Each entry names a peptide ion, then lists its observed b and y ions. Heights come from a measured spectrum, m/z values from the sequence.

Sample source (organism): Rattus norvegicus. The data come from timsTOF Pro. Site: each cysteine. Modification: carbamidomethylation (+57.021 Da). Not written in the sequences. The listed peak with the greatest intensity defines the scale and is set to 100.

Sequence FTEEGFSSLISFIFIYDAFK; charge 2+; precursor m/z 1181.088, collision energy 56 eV
643.309 27 y5
756.393 100 y6
798.330 47 b7
903.461 54 y7
1250.646 71 y10

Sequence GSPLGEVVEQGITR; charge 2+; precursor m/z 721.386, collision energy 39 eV
276.167 38 y2
355.198 47 b4
389.251 44 y3
412.219 47 b5
446.272 56 y4
541.262 42 b6
574.331 49 y5
640.330 26 b7
703.373 85 y6
739.398 50 b8
802.442 100 y7
901.510 45 y8
1030.553 7 y9
1087.574 33 y10
1200.658 46 y11

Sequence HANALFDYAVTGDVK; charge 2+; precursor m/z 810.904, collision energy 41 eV
323.146 100 b3
507.267 34 b5
519.277 53 y5
618.346 38 y6
654.336 44 b6
689.383 21 y7
769.363 38 b7
852.446 18 y8
932.426 44 b8
967.473 31 y9
1003.463 31 b9
1102.532 31 b10
1114.542 32 y10
1203.579 36 b11
1375.628 21 b13

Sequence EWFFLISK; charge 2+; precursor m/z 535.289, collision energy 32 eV
234.145 77 y2
347.229 41 y3
460.313 100 y4
607.381 35 y5
754.450 79 y6
940.529 38 y7

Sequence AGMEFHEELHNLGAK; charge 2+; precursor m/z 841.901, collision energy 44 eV
388.255 99 y4
389.149 76 b4
502.298 100 y5
673.276 36 b6
802.319 55 b7
1010.527 67 y9
1044.446 86 b9

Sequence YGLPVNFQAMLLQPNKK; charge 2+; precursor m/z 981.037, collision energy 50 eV
221.092 60 b2
334.176 100 b3
389.251 57 y3
431.229 51 b4
486.303 56 y4
530.297 38 b5
614.362 82 y5
644.340 29 b6
727.446 48 y6
791.409 40 b7
840.530 40 y7
919.467 52 b8
971.571 12 y8
990.504 7 b9
1121.545 35 b10
1234.629 8 b11
1317.735 8 y11
1347.713 8 b12
1431.778 34 y12

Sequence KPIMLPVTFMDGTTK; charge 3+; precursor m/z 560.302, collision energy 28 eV
339.239 54 b3
340.712 46 b6++
406.230 35 y4
450.710 90 y8++
470.280 82 b4
521.257 55 y5
548.771 65 y10++
583.364 100 b5
652.297 88 y6
680.416 7 b6
779.485 75 b7
799.365 38 y7
880.532 45 b8
900.413 48 y8
1027.601 28 b9
1096.534 38 y10